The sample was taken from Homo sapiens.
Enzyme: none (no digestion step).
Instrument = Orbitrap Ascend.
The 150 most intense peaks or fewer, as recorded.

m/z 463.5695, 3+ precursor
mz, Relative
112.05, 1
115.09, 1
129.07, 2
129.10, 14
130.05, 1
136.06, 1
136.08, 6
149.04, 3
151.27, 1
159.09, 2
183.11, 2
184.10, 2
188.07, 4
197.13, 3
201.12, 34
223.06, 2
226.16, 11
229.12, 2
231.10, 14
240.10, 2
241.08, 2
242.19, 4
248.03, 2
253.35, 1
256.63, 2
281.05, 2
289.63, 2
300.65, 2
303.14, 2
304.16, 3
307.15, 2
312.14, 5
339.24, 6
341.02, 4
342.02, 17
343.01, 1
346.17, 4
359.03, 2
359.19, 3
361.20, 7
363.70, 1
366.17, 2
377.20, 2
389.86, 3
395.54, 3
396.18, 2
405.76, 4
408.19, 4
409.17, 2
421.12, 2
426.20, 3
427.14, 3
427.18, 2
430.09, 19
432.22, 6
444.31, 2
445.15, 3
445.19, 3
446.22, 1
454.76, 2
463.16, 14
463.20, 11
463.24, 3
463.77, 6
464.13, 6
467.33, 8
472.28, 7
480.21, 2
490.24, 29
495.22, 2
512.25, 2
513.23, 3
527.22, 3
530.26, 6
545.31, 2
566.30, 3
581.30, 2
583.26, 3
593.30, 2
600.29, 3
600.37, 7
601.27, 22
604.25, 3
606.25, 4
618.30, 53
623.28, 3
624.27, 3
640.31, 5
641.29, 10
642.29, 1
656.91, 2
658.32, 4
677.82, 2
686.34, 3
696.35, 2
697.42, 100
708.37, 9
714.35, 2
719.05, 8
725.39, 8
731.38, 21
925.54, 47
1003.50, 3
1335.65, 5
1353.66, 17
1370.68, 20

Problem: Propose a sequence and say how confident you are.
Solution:
#1 QEKGSQLQERW (high, 99%)

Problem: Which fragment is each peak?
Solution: [(159.09, "immonium W"), (240.10, "b2-H2O+"), (241.08, "b2-NH3+"), (256.63, "b5-H2O++"), (300.65, "y4-H2O++"), (361.20, "y2+"), (377.20, "b7-H2O++"), (426.20, "b4-NH3+"), (490.24, "y3+"), (512.25, "b5-H2O+"), (513.23, "b5-NH3+"), (530.26, "b5+"), (566.30, "y9++"), (600.29, "y4-H2O+"), (601.27, "y4-NH3+"), (618.30, "y4+"), (640.31, "b6-H2O+"), (641.29, "b6-NH3+"), (642.29, "b6-NH3+ iso1"), (658.32, "b6+"), (714.35, "y5-NH3+"), (731.38, "y5+"), (1003.50, "y8+")]

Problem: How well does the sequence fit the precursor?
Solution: The theoretical m/z is 463.5688, which gives an error of +1.6 ppm.

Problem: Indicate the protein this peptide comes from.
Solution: Microtubule-actin cross-linking factor 1, isoforms 1/2/3/4/5 (MACF1, Q9UPN3), residues 1246 to 1256.